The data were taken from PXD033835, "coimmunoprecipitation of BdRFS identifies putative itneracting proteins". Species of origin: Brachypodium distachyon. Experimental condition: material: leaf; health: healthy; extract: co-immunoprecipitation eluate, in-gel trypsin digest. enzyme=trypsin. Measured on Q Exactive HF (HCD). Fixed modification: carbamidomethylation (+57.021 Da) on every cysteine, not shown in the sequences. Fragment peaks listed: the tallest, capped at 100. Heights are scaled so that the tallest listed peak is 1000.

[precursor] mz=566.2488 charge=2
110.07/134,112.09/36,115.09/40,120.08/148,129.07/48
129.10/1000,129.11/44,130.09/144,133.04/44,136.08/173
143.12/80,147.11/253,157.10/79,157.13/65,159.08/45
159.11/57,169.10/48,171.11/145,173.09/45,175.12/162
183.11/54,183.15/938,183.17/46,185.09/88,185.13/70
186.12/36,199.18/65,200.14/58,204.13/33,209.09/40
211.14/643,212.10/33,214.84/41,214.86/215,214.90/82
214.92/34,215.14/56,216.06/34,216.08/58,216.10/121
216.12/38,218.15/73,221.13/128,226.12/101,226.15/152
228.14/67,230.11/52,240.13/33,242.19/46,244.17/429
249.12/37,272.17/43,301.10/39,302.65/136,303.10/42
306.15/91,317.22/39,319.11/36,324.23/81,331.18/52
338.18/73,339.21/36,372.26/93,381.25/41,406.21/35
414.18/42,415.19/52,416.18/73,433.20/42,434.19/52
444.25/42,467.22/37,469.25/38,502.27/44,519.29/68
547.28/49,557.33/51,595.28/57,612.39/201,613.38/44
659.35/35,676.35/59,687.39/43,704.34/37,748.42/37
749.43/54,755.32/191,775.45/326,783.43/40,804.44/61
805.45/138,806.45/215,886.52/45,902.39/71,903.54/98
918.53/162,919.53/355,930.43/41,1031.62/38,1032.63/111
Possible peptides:
- GATFCQEYR	good
Chemical formula: C48H70N14O16S; Matched intensity: 11%; Backbone bonds with an ion: 7 of 8; Protein: NADP-dependent glyceraldehyde-3-phosphate dehydrogenase (LOC100834031, A0A0Q3IDB3); Protein's organism: Brachypodium distachyon; Order not shown by the fragments: G1-A2
Fragment assignments:
- y(1), 175.12
- y(2), 338.18
- y(3), 467.22
- y(4), 595.28
- y(5), 755.32
- y(6), 902.39
- b(2), 129.07
- b(3), 230.11
- b(3)-H2O, 212.10
- Imm-R-NH3, 112.09
- Imm-F, 120.08
- Imm-R, 129.11
- Imm-C(cam), 133.04
- Imm-Y, 136.08